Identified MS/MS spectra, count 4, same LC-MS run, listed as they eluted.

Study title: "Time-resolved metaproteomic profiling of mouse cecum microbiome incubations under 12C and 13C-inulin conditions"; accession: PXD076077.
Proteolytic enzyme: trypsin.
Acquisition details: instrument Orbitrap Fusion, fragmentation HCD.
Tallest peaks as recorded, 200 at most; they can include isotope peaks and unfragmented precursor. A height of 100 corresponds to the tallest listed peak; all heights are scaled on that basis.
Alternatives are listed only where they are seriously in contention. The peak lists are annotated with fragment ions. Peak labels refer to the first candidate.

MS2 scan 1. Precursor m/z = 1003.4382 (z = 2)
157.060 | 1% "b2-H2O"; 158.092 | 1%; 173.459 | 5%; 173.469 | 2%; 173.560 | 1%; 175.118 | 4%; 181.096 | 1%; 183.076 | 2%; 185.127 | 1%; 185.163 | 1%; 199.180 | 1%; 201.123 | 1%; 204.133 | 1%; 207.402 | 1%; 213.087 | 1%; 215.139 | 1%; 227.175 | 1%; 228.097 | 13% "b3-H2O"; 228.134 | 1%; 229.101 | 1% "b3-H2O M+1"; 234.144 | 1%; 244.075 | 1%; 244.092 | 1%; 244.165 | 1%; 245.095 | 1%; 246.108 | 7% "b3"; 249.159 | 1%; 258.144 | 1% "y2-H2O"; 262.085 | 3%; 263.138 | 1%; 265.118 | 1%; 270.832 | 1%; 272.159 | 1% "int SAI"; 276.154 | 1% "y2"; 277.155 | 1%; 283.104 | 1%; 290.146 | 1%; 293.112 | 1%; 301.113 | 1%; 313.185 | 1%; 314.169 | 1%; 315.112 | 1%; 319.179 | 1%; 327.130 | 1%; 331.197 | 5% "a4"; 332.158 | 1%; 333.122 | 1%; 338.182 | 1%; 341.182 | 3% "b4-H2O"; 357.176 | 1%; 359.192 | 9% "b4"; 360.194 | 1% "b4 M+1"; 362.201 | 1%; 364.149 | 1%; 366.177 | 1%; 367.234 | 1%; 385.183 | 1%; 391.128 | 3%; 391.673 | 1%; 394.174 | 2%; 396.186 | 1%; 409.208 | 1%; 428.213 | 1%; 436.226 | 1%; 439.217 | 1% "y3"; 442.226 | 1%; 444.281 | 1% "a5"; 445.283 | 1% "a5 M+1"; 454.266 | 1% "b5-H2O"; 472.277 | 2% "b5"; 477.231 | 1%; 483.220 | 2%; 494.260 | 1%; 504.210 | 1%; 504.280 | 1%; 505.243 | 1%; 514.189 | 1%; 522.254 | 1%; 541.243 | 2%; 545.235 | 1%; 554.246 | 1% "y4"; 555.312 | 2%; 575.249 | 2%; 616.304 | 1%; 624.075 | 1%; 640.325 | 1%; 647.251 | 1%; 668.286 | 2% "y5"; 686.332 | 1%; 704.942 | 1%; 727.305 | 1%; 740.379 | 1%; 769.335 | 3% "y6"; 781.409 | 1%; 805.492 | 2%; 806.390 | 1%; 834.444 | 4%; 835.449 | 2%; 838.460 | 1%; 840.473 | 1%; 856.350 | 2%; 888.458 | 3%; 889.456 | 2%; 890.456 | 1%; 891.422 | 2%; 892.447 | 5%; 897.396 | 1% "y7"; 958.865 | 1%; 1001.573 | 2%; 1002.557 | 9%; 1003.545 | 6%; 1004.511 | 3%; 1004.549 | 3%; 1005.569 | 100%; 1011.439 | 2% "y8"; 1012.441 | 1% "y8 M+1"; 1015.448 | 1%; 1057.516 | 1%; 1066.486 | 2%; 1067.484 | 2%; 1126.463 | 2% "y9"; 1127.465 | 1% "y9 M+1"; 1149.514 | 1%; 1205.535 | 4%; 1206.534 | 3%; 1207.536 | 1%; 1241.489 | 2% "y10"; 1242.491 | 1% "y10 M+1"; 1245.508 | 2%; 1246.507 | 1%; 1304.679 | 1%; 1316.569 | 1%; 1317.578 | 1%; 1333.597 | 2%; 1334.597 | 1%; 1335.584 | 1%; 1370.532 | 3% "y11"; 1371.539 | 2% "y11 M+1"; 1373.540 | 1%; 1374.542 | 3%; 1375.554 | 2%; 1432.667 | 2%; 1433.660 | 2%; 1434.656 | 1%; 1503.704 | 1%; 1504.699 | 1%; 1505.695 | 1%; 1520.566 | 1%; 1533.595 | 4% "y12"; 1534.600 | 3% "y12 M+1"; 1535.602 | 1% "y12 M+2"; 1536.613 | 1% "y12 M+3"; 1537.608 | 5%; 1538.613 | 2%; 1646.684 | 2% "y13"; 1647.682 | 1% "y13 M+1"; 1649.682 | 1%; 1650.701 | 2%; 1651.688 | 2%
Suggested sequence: SSAILYEDDNQTNDYEK as its M+1 isotope - secure
Observed mass: 2004.862 Da (M+1 peak)

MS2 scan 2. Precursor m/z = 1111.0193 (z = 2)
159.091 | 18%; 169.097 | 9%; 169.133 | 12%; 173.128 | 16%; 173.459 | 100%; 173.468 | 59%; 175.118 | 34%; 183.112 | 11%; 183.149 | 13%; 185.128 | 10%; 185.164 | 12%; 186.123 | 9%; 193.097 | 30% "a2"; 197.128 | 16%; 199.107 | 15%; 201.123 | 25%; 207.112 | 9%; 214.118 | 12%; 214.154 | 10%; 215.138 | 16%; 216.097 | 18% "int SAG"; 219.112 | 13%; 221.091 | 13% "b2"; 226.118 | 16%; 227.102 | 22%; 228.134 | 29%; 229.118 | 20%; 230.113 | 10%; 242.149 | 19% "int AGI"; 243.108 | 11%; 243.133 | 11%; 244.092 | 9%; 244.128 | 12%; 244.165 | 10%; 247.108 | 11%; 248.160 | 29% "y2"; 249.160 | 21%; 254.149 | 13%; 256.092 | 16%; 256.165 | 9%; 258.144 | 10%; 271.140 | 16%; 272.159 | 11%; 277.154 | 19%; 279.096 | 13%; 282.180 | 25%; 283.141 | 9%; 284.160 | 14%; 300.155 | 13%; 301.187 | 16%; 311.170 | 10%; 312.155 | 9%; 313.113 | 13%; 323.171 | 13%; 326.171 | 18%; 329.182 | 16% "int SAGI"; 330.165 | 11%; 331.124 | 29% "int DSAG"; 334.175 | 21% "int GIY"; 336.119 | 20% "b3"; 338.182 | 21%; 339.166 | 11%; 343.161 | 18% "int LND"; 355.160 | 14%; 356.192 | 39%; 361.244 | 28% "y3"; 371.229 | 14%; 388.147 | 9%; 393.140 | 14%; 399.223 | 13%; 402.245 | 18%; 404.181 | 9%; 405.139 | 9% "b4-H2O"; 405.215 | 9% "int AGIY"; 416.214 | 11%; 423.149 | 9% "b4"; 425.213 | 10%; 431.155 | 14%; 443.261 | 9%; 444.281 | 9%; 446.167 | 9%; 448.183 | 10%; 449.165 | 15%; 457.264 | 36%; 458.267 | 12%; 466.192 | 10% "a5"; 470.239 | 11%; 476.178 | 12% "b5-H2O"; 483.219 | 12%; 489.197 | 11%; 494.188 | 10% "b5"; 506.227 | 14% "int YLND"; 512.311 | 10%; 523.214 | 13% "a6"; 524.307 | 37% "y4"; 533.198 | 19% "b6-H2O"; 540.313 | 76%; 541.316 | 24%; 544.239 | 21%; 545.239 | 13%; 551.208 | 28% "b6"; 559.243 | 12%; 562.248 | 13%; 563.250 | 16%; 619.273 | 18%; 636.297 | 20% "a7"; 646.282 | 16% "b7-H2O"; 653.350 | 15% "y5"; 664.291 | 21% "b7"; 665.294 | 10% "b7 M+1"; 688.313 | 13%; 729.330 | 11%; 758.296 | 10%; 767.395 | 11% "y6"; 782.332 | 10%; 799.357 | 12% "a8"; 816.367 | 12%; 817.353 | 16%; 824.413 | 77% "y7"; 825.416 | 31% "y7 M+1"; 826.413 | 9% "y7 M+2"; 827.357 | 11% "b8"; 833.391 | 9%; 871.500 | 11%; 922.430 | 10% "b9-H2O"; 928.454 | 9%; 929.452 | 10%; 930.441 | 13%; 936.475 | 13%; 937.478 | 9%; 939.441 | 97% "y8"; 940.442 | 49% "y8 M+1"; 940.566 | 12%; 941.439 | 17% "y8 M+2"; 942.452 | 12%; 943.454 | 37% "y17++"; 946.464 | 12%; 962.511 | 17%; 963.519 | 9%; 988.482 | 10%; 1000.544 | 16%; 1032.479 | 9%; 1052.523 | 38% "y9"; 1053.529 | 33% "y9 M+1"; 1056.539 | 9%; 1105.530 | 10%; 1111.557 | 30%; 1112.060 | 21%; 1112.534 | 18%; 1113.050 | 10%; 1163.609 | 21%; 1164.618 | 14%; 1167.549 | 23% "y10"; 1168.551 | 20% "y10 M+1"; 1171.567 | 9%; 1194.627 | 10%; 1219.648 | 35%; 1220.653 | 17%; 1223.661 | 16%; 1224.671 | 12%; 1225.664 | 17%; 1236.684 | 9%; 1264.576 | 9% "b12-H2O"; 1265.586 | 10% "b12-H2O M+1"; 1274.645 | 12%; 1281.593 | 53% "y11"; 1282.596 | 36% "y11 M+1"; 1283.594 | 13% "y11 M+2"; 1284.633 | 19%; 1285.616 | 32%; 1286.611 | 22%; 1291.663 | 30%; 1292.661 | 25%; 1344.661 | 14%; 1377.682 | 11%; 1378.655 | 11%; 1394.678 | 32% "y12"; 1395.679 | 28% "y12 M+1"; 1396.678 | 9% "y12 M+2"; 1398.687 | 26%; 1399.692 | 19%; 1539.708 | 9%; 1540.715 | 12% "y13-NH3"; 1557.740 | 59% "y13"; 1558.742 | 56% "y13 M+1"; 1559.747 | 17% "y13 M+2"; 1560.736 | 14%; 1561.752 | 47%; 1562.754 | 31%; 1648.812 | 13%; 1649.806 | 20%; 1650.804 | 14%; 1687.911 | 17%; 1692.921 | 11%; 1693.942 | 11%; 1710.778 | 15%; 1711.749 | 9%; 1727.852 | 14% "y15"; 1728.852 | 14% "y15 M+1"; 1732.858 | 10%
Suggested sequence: GYDSAGIYLNDLN(deam)GNEYLTK - secure
Observed mass: 2220.024 Da

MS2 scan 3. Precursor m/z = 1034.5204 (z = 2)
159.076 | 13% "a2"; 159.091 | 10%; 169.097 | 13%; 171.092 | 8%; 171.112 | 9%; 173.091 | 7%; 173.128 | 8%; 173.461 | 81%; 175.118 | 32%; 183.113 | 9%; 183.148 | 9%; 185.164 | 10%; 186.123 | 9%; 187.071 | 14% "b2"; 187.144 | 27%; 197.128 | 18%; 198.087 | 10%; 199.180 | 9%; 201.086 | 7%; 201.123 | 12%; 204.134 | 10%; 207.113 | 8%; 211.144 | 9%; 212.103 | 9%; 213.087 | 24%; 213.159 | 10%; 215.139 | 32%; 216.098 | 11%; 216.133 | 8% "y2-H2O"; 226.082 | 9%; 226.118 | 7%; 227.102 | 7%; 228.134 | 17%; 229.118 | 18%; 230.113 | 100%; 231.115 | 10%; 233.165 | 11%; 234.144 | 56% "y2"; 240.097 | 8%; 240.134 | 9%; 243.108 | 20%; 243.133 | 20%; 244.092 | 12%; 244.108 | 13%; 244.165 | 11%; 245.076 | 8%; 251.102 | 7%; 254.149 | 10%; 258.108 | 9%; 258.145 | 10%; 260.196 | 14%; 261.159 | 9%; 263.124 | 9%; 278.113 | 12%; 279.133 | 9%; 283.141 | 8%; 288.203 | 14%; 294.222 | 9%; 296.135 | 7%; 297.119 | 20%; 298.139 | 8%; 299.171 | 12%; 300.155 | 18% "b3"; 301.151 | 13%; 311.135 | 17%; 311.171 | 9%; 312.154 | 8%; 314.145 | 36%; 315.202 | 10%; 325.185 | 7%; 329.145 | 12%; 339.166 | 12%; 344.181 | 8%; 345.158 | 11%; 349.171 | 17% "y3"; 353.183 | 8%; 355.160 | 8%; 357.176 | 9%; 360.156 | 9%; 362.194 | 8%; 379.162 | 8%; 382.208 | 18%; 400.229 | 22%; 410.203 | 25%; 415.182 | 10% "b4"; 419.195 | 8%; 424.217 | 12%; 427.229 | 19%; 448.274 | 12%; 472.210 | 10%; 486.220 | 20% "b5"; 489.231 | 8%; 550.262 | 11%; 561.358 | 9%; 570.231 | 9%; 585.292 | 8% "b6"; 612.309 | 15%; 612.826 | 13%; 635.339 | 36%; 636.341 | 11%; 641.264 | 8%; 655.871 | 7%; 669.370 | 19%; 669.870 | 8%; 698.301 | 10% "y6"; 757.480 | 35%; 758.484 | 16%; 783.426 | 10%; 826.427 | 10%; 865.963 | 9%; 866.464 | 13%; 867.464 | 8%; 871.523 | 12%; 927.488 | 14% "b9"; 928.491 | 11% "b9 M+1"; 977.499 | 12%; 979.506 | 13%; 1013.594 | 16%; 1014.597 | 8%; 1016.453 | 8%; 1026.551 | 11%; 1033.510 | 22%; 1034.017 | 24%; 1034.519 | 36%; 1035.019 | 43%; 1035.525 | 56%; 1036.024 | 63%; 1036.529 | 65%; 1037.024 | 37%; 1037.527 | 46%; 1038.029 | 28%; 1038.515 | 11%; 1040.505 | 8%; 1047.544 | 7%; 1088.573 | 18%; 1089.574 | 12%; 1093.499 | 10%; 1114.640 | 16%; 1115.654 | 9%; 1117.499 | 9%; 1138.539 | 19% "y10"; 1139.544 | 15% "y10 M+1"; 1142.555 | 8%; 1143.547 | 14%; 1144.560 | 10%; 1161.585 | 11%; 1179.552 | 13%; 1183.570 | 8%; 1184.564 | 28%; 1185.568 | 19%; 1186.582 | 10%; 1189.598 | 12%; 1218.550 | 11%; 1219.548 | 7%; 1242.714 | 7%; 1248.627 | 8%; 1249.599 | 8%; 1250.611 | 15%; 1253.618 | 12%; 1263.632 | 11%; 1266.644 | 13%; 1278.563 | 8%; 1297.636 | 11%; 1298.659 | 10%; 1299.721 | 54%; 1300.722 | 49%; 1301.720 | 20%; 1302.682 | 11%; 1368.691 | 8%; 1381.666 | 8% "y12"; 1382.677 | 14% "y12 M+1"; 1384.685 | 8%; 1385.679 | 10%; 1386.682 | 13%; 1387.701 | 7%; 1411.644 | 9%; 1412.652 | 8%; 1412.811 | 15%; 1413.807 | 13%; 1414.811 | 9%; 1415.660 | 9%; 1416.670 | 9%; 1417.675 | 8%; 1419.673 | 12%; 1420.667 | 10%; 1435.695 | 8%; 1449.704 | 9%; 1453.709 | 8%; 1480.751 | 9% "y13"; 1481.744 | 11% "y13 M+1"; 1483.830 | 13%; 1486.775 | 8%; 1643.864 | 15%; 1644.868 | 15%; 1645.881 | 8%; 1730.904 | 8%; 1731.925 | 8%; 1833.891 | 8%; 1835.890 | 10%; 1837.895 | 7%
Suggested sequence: DALDAVVSRPPFVSFDDSK as its M+3 isotope - probable
Observed mass: 2067.026 Da (M+3 peak)

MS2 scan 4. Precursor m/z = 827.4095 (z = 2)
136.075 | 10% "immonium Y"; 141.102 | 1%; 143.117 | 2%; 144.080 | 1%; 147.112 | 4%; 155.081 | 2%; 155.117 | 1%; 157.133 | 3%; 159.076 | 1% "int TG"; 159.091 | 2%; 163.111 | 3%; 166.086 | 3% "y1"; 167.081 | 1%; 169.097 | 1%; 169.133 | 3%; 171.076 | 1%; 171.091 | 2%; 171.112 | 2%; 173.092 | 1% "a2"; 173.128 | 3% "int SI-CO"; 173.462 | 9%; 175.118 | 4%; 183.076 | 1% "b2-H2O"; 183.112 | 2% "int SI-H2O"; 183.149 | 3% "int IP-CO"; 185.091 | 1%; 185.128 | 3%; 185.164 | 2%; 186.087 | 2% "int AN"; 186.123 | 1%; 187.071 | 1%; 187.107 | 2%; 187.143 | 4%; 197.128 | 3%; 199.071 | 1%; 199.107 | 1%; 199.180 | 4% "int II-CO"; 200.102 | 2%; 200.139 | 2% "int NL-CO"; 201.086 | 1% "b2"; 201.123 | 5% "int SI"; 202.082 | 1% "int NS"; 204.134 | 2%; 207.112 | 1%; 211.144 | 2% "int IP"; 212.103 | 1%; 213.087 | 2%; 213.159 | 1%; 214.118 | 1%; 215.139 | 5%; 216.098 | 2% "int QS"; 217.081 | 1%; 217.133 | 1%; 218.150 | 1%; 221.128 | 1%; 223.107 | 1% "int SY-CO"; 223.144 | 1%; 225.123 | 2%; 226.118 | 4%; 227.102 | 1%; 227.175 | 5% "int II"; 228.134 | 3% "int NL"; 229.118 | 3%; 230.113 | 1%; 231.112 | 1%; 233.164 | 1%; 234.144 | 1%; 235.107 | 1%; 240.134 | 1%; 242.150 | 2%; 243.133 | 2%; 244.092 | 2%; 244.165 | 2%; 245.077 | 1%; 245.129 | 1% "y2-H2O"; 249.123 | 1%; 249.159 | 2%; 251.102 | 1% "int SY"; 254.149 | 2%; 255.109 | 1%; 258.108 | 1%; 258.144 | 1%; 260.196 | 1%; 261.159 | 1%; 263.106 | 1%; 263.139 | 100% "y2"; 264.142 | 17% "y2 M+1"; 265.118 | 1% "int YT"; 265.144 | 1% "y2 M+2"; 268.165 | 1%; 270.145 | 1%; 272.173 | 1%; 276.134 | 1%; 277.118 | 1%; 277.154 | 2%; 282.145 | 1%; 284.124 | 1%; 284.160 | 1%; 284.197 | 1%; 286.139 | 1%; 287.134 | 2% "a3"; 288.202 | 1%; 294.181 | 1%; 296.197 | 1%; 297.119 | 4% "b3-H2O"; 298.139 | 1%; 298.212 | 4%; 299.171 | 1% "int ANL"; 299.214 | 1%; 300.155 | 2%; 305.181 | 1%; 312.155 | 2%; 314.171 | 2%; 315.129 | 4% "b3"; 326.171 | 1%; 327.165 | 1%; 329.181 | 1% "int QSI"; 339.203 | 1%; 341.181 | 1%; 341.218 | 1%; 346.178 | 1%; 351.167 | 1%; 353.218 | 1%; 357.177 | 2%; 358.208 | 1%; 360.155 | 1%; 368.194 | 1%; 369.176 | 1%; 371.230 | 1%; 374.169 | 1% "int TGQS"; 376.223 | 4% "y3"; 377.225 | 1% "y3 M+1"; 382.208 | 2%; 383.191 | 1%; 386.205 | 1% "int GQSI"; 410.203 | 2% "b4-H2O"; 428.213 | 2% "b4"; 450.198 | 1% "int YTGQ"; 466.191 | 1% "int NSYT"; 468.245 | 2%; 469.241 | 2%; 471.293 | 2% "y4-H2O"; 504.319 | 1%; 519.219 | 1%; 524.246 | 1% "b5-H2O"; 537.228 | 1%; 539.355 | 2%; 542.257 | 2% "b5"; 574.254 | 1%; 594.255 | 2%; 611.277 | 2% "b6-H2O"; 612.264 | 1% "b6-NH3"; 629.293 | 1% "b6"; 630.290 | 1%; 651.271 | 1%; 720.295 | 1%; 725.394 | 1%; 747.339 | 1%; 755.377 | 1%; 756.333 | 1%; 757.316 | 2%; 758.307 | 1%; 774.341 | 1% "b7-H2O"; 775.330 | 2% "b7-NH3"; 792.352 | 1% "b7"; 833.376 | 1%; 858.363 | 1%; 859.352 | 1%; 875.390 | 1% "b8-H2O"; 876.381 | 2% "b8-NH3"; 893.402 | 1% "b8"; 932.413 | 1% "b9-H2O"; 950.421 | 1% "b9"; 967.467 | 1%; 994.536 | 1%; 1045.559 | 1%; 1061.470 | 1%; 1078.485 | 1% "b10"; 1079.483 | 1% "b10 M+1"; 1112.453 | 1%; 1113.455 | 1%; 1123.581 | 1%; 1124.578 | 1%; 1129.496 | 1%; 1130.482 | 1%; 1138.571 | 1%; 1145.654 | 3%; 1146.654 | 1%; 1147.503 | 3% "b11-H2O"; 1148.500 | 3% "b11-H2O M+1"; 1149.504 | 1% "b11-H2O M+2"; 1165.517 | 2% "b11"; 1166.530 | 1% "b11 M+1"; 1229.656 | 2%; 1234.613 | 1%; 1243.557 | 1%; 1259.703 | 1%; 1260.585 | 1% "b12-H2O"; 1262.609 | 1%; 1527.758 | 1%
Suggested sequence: EANLNSYTGQSIIPF - secure
Observed mass: 1652.804 Da